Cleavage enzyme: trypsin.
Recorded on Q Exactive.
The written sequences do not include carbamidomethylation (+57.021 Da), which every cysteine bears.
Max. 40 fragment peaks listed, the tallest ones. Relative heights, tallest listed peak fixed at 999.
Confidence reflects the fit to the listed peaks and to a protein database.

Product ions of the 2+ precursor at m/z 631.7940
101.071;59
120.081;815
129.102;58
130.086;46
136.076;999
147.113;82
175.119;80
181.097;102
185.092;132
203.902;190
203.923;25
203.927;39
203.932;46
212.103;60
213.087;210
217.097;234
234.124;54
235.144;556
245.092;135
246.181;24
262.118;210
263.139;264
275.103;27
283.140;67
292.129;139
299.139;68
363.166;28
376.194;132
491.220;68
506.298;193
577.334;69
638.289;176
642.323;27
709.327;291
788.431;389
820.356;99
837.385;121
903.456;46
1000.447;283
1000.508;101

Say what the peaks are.
175.119: y1; 376.194: y3; 491.220: y4; 638.289: y5; 709.327: y6; 837.385: y7; 1000.447: y8; 263.139: b2; 820.356: y7-17; 235.144: a2; 292.129: internal YQ; 363.166: internal YQA; 101.071: immonium Q; 120.081: immonium F; 136.076: immonium Y

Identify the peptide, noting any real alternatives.
VYYQAFDSNR, probability 0.99
Probable second peptide in the scan: FNPDPNAPYVK/2 at m/z 631.31, with 147.113: y1; 246.181: y2; 262.118: b2; 506.298: y4; 577.334: y5; 788.431: y7; 903.456: y8; 1000.508: y9